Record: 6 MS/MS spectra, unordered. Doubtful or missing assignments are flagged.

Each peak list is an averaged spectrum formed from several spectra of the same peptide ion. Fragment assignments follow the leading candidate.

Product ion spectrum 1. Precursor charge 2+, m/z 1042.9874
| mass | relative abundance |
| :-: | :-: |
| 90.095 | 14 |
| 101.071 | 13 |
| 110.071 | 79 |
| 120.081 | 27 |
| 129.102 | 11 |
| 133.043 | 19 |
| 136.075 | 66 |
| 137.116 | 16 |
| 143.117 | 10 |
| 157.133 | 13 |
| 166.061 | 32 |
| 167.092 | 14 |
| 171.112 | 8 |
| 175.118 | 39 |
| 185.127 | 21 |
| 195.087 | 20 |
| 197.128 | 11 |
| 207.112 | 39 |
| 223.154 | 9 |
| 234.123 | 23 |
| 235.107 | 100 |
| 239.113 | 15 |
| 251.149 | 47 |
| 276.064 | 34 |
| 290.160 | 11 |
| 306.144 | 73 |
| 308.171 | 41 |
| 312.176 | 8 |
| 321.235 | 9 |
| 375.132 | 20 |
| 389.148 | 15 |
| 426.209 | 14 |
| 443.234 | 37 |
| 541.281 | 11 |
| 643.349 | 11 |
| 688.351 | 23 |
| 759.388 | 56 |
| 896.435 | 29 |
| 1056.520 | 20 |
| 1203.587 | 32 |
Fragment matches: 175.118 (y1 +R); 443.234 (y4 +PGN); 643.349 (y6 +SL); 251.149 (b2 +IH); 308.171 (b3 +G); 426.209 (y4-NH3); 1056.520 (y10-NH3); 290.160 (b3-H2O); 223.154 (a2); 101.071 (Imm-Q); 110.071 (Imm-H)
Match: IHGLADCM[+43.0058]QGEMISLPGNR
Reliability: 0.90
Lower-ranked matches: none
PTMs: carbamylation on M8
Calculated mass: 2083.9602 Da
Protein's organism: Escherichia coli

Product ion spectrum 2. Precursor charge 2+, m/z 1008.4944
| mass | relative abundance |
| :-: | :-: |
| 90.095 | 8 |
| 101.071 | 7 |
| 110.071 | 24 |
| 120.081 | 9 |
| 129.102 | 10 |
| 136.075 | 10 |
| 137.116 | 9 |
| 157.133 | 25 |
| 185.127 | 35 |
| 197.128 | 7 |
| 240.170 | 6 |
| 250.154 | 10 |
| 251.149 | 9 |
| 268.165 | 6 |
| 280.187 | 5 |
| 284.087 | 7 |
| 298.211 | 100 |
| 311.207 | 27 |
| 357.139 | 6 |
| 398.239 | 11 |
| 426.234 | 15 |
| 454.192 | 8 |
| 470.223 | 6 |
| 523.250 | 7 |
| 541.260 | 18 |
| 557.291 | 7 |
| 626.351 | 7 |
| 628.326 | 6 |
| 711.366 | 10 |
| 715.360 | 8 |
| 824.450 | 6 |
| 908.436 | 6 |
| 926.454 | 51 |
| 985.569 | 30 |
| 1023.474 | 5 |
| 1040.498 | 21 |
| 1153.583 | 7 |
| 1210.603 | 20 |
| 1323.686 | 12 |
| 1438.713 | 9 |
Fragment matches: 185.127 (b2 +AI); 426.234 (b4-H2O); 1323.686 (b13-H2O); 157.133 (a2)
Match: AIM[+57.0215]ASDLGLNPNSAGSDIR[+57.0215]
Reliability: 0.30
Lower-ranked matches: AIMASD[+57.0215]LGLNPNSAGSDIR[+57.0215] - 0.15; AIMASDLGLNPNSAGSD[+57.0215]IR[+57.0215] - 0.15; another sequence or form - 0.40

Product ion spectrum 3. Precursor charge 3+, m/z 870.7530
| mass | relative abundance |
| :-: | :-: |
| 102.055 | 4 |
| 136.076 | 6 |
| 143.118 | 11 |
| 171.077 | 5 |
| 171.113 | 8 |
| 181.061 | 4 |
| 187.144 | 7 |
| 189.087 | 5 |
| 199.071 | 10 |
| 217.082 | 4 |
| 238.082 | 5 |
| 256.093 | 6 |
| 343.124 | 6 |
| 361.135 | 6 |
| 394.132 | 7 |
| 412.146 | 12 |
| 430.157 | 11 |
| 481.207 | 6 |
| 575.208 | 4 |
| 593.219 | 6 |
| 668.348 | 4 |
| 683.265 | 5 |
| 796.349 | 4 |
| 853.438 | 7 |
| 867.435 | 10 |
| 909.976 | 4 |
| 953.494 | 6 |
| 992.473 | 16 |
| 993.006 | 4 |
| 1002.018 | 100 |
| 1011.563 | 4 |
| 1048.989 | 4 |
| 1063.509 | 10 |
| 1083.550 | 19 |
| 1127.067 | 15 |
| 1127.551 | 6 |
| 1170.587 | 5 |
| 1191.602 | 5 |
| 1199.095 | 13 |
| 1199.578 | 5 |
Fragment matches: 867.435 (y7); 1048.989 (y17++); 171.113 (b2 +AV); 1170.587 (y10-H2O); 143.118 (a2); 102.055 (Imm-E); 136.076 (Imm-Y)
Match: AVETIDFM[+15.9949]TAHW[+3.9949]AHLPYDFLGR
Reliability: 0.60
Lower-ranked matches: another sequence or form - 0.40

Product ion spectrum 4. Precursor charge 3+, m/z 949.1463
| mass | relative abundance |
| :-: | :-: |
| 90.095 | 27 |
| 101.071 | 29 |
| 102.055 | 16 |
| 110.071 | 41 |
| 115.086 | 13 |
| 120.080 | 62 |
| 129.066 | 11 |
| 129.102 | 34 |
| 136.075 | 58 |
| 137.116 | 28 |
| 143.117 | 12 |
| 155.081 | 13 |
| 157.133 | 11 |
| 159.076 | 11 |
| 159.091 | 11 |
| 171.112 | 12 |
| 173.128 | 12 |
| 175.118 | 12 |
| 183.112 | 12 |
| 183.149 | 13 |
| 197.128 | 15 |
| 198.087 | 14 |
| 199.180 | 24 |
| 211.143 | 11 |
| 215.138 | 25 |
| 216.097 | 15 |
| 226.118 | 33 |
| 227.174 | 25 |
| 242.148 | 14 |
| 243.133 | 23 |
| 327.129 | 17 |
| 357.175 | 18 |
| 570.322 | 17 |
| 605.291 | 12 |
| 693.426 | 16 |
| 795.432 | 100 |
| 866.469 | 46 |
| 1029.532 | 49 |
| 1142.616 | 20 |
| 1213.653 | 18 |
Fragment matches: 570.322 (y5); 795.432 (y7 +PQ); 866.469 (y8 +A); 1029.532 (y9 +Y); 1142.616 (y10 +L); 1213.653 (y11 +A); 243.133 (b2 +IE); 357.175 (b3 +N); 605.291 (b5 +TF); 215.138 (a2); 198.087 (int NT-H2O); 216.097 (int NT); 226.118 (int PQ); 242.148 (int QL); 101.071 (Imm-Q); 102.055 (Imm-E); 120.080 (Imm-F); 136.075 (Imm-Y)
Match: IENTFLSEDQVDQLALYAPQATVNR[+10.0083]
Reliability: 0.90
Lower-ranked matches: none
PTMs: a heavy SILAC label on R25
Calculated mass: 2844.4169 Da
Protein's organism: Escherichia coli

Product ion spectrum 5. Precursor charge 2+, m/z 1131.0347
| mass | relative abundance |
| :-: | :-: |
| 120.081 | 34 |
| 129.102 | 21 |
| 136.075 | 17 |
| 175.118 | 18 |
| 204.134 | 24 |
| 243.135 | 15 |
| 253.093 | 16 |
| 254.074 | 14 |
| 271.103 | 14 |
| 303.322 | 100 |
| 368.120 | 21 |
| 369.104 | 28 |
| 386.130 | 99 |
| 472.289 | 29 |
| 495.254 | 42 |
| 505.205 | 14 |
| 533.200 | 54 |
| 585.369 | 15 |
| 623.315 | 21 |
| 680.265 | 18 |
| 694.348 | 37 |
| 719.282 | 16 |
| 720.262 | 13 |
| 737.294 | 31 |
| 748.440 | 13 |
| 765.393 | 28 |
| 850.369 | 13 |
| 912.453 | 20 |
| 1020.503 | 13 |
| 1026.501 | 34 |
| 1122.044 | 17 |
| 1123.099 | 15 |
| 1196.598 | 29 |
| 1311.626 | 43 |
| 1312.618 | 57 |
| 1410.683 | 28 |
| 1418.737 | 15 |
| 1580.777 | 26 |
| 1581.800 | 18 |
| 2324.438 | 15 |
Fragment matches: 204.134 (y2 +GK); 495.254 (y4 +YQ); 623.315 (y5 +Q); 694.348 (y6 +A); 765.393 (y7 +A); 912.453 (y8 +F); 1026.501 (y9 +N); 1196.598 (y11 +GL); 1311.626 (y12 +D); 1410.683 (y13 +V); 1580.777 (y15 +GL); 129.102 (y1-H2O); 720.262 (b6-H2O); 1122.044 (precursor-H2O++); 120.081 (Imm-F); 136.075 (Imm-Y); 1312.618 (y12 isotope); 1581.800 (y15 isotope)
Match: [+43.0058]-NNDFFGLVDGLNFAAQYQGK
Reliability: 0.99
Lower-ranked matches: none
PTMs: carbamylation on the N-terminus
Calculated mass: 2260.0549 Da
Protein's organism: Escherichia coli

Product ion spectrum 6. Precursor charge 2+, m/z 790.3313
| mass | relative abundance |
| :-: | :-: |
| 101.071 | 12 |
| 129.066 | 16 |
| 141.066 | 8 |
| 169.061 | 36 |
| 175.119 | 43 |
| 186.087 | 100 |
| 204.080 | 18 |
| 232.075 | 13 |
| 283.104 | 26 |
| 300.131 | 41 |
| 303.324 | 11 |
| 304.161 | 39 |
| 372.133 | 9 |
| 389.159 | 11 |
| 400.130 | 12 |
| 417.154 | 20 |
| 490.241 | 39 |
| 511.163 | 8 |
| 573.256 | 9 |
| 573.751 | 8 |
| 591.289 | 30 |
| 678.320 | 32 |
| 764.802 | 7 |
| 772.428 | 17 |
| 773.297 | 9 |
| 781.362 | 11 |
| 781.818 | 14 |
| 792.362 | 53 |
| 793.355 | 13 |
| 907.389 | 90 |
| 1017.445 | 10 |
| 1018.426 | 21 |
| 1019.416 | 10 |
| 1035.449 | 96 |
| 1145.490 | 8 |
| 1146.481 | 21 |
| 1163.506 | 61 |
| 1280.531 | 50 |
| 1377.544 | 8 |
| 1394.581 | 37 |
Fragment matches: 175.119 (y1 +R); 304.161 (y2 +E); 490.241 (y3 +W); 591.289 (y4 +T); 678.320 (y5 +S); 792.362 (y6 +N); 907.389 (y7 +D); 1035.449 (y8 +Q); 1163.506 (y9 +Q); 1280.531 (y10 +C[+14.0157]); 1394.581 (y11 +N); 186.087 (b2 +GQ); 300.131 (b3 +N); 417.154 (b4 +C[+14.0157]); 1017.445 (y8-H2O); 1018.426 (y8-NH3); 1145.490 (y9-H2O); 1146.481 (y9-NH3); 1377.544 (y11-NH3); 169.061 (b2-NH3); 283.104 (b3-NH3); 400.130 (b4-NH3); 389.159 (a4); 781.818 (precursor-NH3++); 204.080 (int NC[+14.0157]-CO); 232.075 (int NC[+14.0157]); 101.071 (Imm-Q); 793.355 (y6 isotope); 1019.416 (y8-NH3 isotope)
Match: GQNC[+14.0157]QQDNSTWER
Reliability: 0.99
Lower-ranked matches: none
PTMs: methylation on C4
Calculated mass: 1578.6481 Da

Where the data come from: Sample: Escherichia coli. The technique used to fragment the peptides was HCD.